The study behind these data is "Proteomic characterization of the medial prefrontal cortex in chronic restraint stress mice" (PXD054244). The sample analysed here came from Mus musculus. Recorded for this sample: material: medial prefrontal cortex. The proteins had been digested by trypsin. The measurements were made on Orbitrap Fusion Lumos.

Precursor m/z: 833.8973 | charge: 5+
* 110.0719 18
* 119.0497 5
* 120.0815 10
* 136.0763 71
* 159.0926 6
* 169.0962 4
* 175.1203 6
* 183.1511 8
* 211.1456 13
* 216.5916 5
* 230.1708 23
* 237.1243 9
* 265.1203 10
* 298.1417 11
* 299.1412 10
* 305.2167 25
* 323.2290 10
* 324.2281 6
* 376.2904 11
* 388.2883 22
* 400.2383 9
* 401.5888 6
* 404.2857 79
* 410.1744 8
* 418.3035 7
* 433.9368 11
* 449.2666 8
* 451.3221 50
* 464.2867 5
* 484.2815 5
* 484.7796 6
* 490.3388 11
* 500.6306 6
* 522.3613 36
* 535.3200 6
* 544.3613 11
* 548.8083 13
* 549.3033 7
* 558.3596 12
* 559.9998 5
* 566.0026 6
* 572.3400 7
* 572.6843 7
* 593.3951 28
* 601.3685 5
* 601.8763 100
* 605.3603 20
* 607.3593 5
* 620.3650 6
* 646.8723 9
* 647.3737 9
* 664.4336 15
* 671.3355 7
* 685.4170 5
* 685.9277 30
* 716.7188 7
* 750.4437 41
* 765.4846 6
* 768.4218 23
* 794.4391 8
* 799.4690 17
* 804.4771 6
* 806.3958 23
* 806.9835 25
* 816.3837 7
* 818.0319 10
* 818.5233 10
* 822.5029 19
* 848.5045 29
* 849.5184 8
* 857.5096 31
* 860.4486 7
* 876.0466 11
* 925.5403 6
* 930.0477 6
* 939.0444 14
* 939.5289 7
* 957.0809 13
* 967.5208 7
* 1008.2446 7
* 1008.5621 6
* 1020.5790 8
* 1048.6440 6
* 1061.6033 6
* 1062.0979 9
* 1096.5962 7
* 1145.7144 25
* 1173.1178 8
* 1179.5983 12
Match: [+304.2071]-VPGPK[+304.2071]DPAELTYYTLYNGK[+304.2071]PLLGTAAAK[+304.2071] (prob. 90%)
Elemental formula: C169[13C]28H314N36[15N]8O52
Matched intensity: 60%
Bond coverage: 18 of 27
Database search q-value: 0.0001
Residues the ladder does not order: P2-G3, P4-K5, P7-A8, T14-N17, G18-K19, P20-L22
What each peak is:
m/z 601.88: b6(2+)
m/z 404.29: b1
m/z 136.08: immonium Y
m/z 451.32: y1
m/z 750.44: b9(2+)
m/z 522.36: y2
m/z 857.51: b11(2+)
m/z 685.93: b8(2+)
m/z 848.50: b11-H2O(2+)
m/z 593.40: y3
m/z 806.98: b10(2+)
m/z 305.22: tag ion
m/z 1145.71: y9
m/z 822.50: y6
m/z 799.47: int(PGPK[+304.2071]D)
m/z 664.43: y4
m/z 939.04: b12(2+)
m/z 211.15: int(PL)
m/z 558.36: b3
m/z 544.36: b5(2+)
m/z 376.29: a1
m/z 298.14: int(PAE)
m/z 818.03: y11(2+)
m/z 265.12: int(TY)
m/z 237.12: int(TY-CO)
m/z 1062.10: b14-H2O(2+)
m/z 183.15: int(PL-CO)
m/z 1020.58: b13(2+)
m/z 765.48: y5
m/z 930.05: b12-H2O(2+)
m/z 324.23: int(PLL)
m/z 169.10: int(PA)